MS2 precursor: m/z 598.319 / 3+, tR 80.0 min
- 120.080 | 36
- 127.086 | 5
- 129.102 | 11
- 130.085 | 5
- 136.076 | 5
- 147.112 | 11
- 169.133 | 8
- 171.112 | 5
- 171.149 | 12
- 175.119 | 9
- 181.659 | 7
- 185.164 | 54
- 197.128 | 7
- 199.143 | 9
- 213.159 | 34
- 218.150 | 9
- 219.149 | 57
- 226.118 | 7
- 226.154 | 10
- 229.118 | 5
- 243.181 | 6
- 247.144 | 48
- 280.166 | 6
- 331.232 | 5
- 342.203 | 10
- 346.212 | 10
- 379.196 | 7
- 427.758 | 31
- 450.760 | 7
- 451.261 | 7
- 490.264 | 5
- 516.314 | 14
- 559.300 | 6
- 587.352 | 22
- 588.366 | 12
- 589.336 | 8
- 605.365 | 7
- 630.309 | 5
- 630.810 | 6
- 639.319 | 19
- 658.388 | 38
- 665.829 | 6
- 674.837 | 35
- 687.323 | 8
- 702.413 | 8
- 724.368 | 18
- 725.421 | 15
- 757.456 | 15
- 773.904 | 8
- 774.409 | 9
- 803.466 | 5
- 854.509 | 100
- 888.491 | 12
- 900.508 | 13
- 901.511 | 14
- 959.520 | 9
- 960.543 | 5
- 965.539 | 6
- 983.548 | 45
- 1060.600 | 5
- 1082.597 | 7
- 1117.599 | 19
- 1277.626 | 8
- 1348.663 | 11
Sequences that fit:
- VFVVAC[+57.0215]GTAYHSGLLAK	0.99
Modifications: carbamidomethylation on C6
Formula: C82H129N21O22S
Calculated mass: 1791.9342 Da
Bond coverage: 12 of 16
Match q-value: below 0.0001
Protein match: Glutamine--fructose-6-phosphate aminotransferase [isomerizing] (glmS, P9WN49)
Protein positions: 307-323
Organism: Mycobacterium tuberculosis
Order taken from the database: V1-F2, G7-T8, S12-L14
Peaks accounted for:
120.080: Imm-F
129.102: y1-H2O
130.085: y1-NH3
136.076: Imm-Y
147.112: y1
171.112: int. VA
171.149: int. VV-CO
199.143: int. VV
218.150: y2
219.149: a2
247.144: b2
331.232: y3
346.212: b3
516.314: b5
559.300: y11 2+
588.366: y6
630.309: y12-H2O 2+
630.810: y12-NH3 2+
639.319: y12 2+
665.829: y13-H2O 2+
674.837: y13 2+
724.368: y14 2+
725.421: y7
773.904: y15 2+
774.409: y15 2+ 13C
888.491: y8
959.520: y9
1117.599: y11
1277.626: y12
1348.663: y13

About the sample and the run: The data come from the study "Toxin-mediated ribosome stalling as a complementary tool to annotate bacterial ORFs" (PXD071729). Sample: Mycobacterium tuberculosis H37Rv. Digestion protease: trypsin. Measured on Orbitrap Eclipse.